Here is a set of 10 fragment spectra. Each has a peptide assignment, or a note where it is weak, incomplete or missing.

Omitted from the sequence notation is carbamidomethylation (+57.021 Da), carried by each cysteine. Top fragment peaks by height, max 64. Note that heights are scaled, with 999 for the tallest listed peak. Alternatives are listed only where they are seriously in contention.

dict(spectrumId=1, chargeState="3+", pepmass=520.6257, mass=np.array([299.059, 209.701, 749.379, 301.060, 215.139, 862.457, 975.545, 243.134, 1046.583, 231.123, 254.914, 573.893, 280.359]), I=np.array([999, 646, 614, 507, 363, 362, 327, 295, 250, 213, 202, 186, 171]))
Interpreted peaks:
m/z 749.379: y6
m/z 862.457: y7
m/z 975.545: y8
m/z 1046.583: y9
Interpretation: GILETALLTDTEKR (probable, 90%)
Mods: none; Error: -0.9 ppm; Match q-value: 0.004

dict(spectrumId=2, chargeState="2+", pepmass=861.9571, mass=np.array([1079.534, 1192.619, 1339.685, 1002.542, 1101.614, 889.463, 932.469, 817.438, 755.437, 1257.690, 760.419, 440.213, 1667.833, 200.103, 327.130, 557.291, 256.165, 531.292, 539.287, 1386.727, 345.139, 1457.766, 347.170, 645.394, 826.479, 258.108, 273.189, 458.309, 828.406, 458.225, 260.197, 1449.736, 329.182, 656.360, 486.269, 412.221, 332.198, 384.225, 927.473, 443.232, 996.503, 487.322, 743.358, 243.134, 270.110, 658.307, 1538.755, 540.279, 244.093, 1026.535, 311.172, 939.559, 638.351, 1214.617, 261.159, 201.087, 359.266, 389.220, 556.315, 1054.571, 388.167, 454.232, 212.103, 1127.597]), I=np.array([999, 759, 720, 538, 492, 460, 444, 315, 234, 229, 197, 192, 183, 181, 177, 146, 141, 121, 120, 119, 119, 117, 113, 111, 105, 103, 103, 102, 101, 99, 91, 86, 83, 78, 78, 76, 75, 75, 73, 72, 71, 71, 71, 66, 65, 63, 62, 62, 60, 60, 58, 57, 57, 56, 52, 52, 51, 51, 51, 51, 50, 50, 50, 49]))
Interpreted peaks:
m/z 261.159: b2
m/z 332.198: b3
m/z 384.225: internal LAQA
m/z 443.232: b4-NH3
m/z 531.292: b5
m/z 540.279: y8++
m/z 817.438: y6-NH3
m/z 889.463: b8
m/z 1079.534: y8
m/z 1192.619: y9
m/z 1449.736: b12
Interpretation: FLAQALMNERM[Oxidation]KVR (probable, 85%); or FLAQALM[Oxidation]NERMKVR (outside chance, 5%)
The fragments leave the site open.
Mods: oxidation on M11; Error: -4.2 ppm; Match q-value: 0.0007

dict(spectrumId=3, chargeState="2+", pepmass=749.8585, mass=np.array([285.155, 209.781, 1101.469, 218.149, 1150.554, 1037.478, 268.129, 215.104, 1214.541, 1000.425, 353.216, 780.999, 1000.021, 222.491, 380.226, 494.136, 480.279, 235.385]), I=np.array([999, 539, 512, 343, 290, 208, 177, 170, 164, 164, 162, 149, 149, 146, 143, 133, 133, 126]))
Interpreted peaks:
m/z 218.149: y2
m/z 268.129: b3-NH3
m/z 285.155: b3
m/z 380.226: b4-H2O
m/z 480.279: y4
m/z 1000.425: y8
m/z 1037.478: y9-CH4SO
m/z 1101.469: y9
m/z 1150.554: y10-CH4SO
Interpretation: QGVITEEM[Oxidation]DYVAK (probable, 90%)
Mods: oxidation on M8; Error: +0.2 ppm; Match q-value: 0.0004

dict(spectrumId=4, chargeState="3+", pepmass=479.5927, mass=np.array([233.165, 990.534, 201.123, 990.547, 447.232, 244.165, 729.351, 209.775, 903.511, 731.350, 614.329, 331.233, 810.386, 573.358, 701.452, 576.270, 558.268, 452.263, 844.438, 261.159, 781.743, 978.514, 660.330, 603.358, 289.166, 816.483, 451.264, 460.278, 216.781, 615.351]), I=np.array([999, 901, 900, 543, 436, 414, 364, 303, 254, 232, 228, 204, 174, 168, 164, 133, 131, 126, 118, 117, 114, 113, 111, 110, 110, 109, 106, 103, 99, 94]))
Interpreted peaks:
m/z 331.233: y3
m/z 447.232: b4
m/z 452.263: y8++
m/z 460.278: y4
m/z 573.358: y5
m/z 701.452: y6
m/z 816.483: y7
m/z 903.511: y8
m/z 990.547: y9
Interpretation: GEFISSDKLEALK (secure, 99%)
Mods: none; Error: +0.3 ppm; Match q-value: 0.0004

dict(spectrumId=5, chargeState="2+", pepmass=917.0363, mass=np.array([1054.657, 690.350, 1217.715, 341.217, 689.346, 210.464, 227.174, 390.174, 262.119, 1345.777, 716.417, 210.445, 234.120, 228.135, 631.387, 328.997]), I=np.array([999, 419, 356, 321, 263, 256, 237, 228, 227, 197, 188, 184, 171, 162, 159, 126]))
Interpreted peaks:
m/z 227.174: b2
m/z 228.135: internal IN
m/z 234.120: internal NF-CO
m/z 262.119: internal NF
m/z 341.217: b3
m/z 390.174: internal NFQ
m/z 1054.657: y9
m/z 1217.715: y10
Interpretation: IINFQYPLKDILSIR (probable, 90%)
Mods: none; Error: +1.1 ppm; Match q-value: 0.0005

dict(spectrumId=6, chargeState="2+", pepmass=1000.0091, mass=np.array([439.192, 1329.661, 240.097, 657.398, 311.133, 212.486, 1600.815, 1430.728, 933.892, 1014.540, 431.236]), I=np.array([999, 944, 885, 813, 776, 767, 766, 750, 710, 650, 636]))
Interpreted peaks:
m/z 240.097: b2-NH3
m/z 311.133: b3-NH3
m/z 431.236: y3
m/z 439.192: b5-NH3
m/z 657.398: y5
m/z 1014.540: y8
m/z 1329.661: y11
m/z 1430.728: y12
m/z 1600.815: y14
Interpretation: QQAAGLTDAEIEDLIQQR (probable, 90%)
Mods: none; Error: +0.9 ppm; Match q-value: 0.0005

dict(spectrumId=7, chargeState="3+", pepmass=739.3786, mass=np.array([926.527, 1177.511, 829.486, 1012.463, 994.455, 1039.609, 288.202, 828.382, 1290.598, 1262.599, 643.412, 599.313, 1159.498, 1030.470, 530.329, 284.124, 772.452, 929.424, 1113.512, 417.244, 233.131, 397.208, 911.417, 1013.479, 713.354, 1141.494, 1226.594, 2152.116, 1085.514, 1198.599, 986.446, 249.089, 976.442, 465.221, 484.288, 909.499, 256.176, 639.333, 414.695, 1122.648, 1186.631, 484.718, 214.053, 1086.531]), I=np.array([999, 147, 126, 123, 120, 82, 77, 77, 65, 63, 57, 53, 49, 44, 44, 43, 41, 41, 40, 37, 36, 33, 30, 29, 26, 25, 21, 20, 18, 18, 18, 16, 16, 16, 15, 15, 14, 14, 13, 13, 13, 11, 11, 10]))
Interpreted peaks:
m/z 249.089: internal TM[Oxidation]
m/z 256.176: b2
m/z 284.124: internal PGE
m/z 288.202: y2
m/z 397.208: internal LPGE
m/z 414.695: b8++
m/z 417.244: y3
m/z 465.221: b9++
m/z 484.288: b4
m/z 530.329: y4
m/z 599.313: b5
m/z 639.333: internal PGELIE
m/z 643.412: y5
m/z 713.354: b7
m/z 772.452: y6
m/z 828.382: b8
m/z 909.499: y8-NH3
m/z 911.417: b9-H2O
m/z 926.527: y8
m/z 929.424: b9
m/z 1012.463: b10-H2O
m/z 1030.470: b10
m/z 1039.609: y9
m/z 1113.512: b11-CH4SO
m/z 1122.648: y10-CH4SO
m/z 1159.498: b11-H2O
m/z 1177.511: b11
m/z 1226.594: b12-CH4SO
m/z 1262.599: a12
m/z 1290.598: b12
Interpretation: VRIDDGGDTTM[Oxidation]LPGELIELR (secure, 99%)
Mods: oxidation on M11; Error: -0.7 ppm; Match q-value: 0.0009

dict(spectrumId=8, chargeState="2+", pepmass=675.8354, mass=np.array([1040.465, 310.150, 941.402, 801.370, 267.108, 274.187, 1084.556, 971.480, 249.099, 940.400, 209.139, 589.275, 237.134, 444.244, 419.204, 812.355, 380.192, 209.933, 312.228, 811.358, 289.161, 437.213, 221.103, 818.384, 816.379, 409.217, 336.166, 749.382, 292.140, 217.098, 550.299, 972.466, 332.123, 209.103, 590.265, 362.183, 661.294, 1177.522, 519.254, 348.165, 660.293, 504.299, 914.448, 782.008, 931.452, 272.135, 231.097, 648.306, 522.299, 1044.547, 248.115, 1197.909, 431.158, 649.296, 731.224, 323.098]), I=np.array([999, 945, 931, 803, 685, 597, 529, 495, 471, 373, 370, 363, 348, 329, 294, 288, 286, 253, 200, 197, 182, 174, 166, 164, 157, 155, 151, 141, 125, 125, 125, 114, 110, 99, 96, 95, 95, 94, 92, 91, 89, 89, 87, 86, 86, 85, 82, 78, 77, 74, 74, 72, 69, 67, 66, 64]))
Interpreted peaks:
m/z 249.099: b2-H2O
m/z 267.108: b2
m/z 274.187: y2
m/z 362.183: b3-H2O
m/z 380.192: b3
m/z 409.217: a4
m/z 419.204: b4-H2O
m/z 437.213: b4
m/z 522.299: a5
m/z 550.299: b5
m/z 801.370: y7
m/z 914.448: y8
m/z 971.480: y9
m/z 1084.556: y10
Interpretation: EHLGLPDAEDVR (probable, 90%)
Mods: none; Error: -1.0 ppm; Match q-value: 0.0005

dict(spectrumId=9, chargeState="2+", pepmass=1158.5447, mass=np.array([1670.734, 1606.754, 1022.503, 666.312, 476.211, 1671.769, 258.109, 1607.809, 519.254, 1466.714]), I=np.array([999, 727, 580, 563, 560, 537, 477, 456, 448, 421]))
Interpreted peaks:
m/z 258.109: b3
m/z 476.211: b5
m/z 666.312: y6
m/z 1022.503: y9
m/z 1466.714: y13
Interpretation: AGEFAAVGM[Oxidation]TETLNELGFETGR (uncertain, 60%)

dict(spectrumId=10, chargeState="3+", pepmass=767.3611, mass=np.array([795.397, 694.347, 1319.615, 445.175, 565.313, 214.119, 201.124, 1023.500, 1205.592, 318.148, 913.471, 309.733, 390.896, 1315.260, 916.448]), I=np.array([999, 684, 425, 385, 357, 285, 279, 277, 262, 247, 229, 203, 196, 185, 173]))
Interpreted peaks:
m/z 445.175: b4-NH3
m/z 565.313: y4
m/z 694.347: y5
m/z 795.397: y6
m/z 1023.500: y8
Interpretation: QFDALVESNSGEDLTEYNLR (uncertain, 60%)

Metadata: Species listed for the study: Synechococcus sp. and Picosynechococcus sp. PCC 7002. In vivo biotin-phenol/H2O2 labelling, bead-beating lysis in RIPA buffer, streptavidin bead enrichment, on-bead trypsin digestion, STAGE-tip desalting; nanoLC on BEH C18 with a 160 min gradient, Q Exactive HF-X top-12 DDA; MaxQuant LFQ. The proteins were cleaved with trypsin. MS/MS acquired on Q Exactive HF-X. The software merged each recognised isotope cluster into one peak at charge 1.